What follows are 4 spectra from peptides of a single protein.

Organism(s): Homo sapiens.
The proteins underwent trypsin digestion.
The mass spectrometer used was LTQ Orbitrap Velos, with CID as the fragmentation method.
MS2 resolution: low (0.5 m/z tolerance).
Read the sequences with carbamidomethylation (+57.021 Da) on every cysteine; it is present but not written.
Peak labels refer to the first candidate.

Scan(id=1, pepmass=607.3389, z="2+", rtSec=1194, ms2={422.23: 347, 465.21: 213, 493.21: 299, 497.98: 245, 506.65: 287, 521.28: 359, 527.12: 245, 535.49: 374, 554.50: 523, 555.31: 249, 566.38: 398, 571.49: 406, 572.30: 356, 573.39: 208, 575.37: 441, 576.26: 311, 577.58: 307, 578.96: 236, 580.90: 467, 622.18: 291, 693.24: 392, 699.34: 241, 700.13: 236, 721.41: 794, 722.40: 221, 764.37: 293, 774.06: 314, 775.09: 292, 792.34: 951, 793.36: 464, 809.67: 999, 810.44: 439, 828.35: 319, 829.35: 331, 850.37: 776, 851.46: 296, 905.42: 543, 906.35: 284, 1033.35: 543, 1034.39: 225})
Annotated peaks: [(422.23, "y3 +LQR[Label:13C(6)]"), (521.28, "y4 +V"), (721.41, "y6 +EA"), (850.37, "y7 +E"), (506.65, "y8++ +R[Label:13C(6)]"), (493.21, "b4"), (622.18, "b5 +E"), (693.24, "b6 +A"), (792.34, "b7 +V"), (905.42, "b8 +L"), (497.98, "y8-H2O++"), (465.21, "a4"), (764.37, "a7"), (722.40, "y6 isotope"), (793.36, "b7 isotope"), (851.46, "y7 isotope"), (906.35, "b8 isotope")]
Ranking:
1) SNR[Label:13C(6)]EEAVLQR[Label:13C(6)], probability 99%

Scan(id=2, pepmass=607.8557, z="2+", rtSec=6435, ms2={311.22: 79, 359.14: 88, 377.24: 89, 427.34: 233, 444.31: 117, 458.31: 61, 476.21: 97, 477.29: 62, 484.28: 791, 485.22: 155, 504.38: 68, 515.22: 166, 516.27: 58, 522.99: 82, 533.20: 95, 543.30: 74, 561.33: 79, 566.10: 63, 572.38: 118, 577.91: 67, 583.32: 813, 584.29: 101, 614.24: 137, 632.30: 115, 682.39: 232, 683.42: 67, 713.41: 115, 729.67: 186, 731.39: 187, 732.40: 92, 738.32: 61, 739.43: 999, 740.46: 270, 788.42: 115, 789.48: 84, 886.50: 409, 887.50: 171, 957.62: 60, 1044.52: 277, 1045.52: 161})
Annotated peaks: [(427.34, "y3 +FVR[Label:13C(6)]"), (484.28, "y4 +G"), (583.32, "y5 +V"), (682.39, "y6 +V"), (739.43, "y7 +G"), (886.50, "y8 +F"), (957.62, "y9 +A"), (1044.52, "y10 +S"), (522.99, "y10++"), (572.38, "y11++ +V"), (476.21, "b5"), (533.20, "b6 +G"), (632.30, "b7 +V"), (731.39, "b8 +V"), (788.42, "b9 +G"), (311.22, "b4-H2O"), (458.31, "b5-H2O"), (515.22, "b6-H2O"), (614.24, "b7-H2O"), (713.41, "b8-H2O"), (485.22, "y4 isotope"), (516.27, "b6-H2O isotope"), (584.29, "y5 isotope"), (683.42, "y6 isotope"), (732.40, "b8 isotope"), (740.46, "y7 isotope"), (887.50, "y8 isotope"), (1045.52, "y10 isotope")]
Ranking:
1) AVSAFGVVGFVR[Label:13C(6)], probability 99%

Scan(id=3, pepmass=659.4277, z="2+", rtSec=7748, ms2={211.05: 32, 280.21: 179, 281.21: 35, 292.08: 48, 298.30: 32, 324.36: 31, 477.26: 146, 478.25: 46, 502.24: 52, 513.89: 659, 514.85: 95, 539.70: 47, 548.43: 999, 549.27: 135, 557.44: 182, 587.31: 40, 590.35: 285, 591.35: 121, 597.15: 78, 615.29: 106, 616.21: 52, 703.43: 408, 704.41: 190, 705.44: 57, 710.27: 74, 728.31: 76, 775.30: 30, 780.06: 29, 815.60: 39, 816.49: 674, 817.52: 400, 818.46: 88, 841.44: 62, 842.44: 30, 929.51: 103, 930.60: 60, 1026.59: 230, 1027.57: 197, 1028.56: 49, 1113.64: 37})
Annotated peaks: [(477.26, "y4"), (590.35, "y5 +L"), (703.43, "y6 +I"), (816.49, "y7 +I"), (929.51, "y8 +I"), (1026.59, "y9 +P"), (513.89, "y9++"), (1113.64, "y10 +S"), (557.44, "y10++"), (292.08, "b3 +FGS"), (502.24, "b5 +PI"), (615.29, "b6 +I"), (728.31, "b7 +I"), (841.44, "b8 +L"), (548.43, "y10-H2O++"), (597.15, "b6-H2O"), (710.27, "b7-H2O"), (587.31, "a6"), (478.25, "y4 isotope"), (591.35, "y5 isotope"), (616.21, "b6 isotope"), (704.41, "y6 isotope"), (817.52, "y7 isotope"), (842.44, "b8 isotope"), (930.60, "y8 isotope")]
Ranking:
1) FGSPIIILNLVK[Label:2H(4)], probability 99%

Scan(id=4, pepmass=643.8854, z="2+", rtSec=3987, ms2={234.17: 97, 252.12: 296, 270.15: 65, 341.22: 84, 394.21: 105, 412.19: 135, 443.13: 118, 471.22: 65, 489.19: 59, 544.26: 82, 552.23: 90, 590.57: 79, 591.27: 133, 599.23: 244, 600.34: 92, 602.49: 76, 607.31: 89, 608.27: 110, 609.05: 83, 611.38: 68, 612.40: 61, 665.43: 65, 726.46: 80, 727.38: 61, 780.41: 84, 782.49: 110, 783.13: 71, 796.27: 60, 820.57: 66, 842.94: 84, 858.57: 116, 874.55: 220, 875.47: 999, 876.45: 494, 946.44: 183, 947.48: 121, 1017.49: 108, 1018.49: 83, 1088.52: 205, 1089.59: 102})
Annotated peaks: [(552.23, "y5"), (665.43, "y6 +I"), (875.47, "y8 +PI"), (946.44, "y9 +A"), (1017.49, "y10 +A"), (1088.52, "y11 +A"), (270.15, "b3 +PTA"), (341.22, "b4 +A"), (412.19, "b5 +A"), (252.12, "b3-H2O"), (394.21, "b5-H2O"), (876.45, "y8 isotope"), (947.48, "y9 isotope"), (1018.49, "y10 isotope"), (1089.59, "y11 isotope")]
Ranking:
1) PTAAAPIISSVQK[Label:2H(4)], probability 99%

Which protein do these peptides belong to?
Polyphosphoinositide phosphatase (FIG4, Q92562).

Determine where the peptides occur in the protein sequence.
PTAAAPIISSVQK (2-14), AVSAFGVVGFVR (89-100), FGSPIIILNLVK (368-379), SNREEAVLQR (730-739).

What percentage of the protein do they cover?
Covered: 47 of 907 residues = 5%.